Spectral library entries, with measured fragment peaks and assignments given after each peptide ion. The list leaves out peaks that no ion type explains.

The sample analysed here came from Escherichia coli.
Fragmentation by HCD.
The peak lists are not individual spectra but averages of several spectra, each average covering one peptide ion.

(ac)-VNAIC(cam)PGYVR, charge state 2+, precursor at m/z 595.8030
114.092 (34) "a(1)"
136.076 (25) "imm Y"
175.120 (23) "y(1)"
228.135 (7) "a(2)"
238.119 (16) "b(2)-18"
239.103 (8) "b(2)-17"
256.129 (52) "b(2)"
299.172 (6) "a(3)"
309.156 (14) "b(3)-18"
327.167 (66) "b(3)"
376.180 (8) "y(6)^2"
423.226 (6) "b(4)-17"
574.299 (7) "y(5)-17"
591.325 (75) "y(5)"
734.335 (6) "y(6)-17"
751.356 (100) "y(6)"
864.440 (42) "y(7)"
935.476 (50) "y(8)"
1049.510 (12) "y(9)"
Match confidence: 99%